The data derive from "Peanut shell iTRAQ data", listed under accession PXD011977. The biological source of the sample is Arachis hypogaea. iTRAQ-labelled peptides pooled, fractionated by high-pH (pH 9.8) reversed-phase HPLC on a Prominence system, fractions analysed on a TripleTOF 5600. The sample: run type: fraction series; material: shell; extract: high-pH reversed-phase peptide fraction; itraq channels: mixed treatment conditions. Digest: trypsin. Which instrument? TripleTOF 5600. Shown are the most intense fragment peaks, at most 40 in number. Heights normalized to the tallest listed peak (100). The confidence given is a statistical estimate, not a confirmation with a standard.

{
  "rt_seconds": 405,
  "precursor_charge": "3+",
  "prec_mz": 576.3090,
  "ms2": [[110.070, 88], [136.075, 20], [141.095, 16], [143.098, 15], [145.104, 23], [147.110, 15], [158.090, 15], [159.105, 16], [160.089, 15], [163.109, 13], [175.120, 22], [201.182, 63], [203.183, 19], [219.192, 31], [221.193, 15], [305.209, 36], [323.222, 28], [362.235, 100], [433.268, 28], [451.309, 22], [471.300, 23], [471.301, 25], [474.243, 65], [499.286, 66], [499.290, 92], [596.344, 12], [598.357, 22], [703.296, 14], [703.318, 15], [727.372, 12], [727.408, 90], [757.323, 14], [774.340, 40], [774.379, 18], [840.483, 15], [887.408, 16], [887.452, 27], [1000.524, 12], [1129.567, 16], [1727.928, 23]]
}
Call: [iTRAQ8plex]-GHVEIIANDQGNR - high, 99%
Chemical formula: C65[13C]7H119N24[15N]O24
Calculated monoisotopic mass: 1725.9065 Da
Error: -0.8 ppm
Share of listed intensity explained: 52%
Bonds covered: 9 of 12
Neutral mass: 1725.905 Da
Cleavage: one end was not made by the enzyme
Order not shown by the fragments: N8-D9, Q10-N12
Marked peaks: 110.07: imm. H, 158.09: y1-NH3, 175.12: y1, 362.24: b1, 471.30: a2, 474.24: y4, 499.29: b2, 598.36: b3, 703.32: y6, 727.41: b4, 757.32: y7-NH3, 774.34: y7, 840.48: b5, 1000.52: y9, 1129.57: y10